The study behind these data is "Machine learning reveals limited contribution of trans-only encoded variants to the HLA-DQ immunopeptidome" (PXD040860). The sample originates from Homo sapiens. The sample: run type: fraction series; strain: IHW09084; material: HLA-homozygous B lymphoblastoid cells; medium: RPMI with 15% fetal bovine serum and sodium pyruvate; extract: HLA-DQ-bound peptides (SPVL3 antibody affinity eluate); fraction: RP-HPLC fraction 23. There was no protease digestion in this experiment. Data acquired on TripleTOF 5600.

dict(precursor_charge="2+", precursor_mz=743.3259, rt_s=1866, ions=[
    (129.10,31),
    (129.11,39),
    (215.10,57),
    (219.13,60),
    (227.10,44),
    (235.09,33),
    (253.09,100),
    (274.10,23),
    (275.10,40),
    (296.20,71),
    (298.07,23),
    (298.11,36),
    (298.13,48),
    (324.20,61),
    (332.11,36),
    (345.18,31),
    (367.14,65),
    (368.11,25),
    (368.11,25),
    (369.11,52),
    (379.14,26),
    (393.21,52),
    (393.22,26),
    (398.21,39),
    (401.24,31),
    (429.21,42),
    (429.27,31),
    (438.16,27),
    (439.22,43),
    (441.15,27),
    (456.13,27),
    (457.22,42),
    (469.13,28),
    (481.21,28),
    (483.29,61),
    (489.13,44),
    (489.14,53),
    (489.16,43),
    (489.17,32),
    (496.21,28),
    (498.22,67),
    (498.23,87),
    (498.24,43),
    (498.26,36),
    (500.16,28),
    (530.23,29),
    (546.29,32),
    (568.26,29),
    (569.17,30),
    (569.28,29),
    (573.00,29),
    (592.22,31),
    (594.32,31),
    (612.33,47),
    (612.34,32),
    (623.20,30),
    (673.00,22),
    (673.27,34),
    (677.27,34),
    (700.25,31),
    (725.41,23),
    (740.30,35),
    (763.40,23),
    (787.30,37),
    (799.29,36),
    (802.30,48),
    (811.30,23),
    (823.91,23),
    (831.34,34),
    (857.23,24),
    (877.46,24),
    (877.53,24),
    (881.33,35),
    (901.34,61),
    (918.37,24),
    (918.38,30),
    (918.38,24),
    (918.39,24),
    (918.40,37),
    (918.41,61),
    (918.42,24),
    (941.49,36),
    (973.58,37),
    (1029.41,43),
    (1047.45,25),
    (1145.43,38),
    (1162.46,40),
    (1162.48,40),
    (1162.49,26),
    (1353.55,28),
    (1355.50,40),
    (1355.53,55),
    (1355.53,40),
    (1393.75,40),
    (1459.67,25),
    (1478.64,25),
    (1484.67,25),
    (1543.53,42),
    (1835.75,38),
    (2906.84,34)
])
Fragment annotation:
m/z 498.23: y4
m/z 918.40: y8
m/z 1047.45: y9
m/z 1162.46: y10
m/z 324.20: b3
m/z 439.22: b4
m/z 568.26: b5
m/z 481.21: y4-NH3
m/z 1029.41: y9-H2O
m/z 1145.43: y10-NH3
m/z 296.20: a3
Candidate peptides:
* [Gln->pyro-Glu]-QLVDESDAFHDNL	0.90
Modifications: cyclisation to pyroglutamate on the N-terminus; Elemental formula: C64H92N16O25; Precursor error: -3.2 ppm; Share of listed intensity explained: 14%; Cleavages seen: 4 of 12; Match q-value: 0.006; Species: Homo sapiens; Order taken from the database: Q1-V3, S6-F9, H10-L13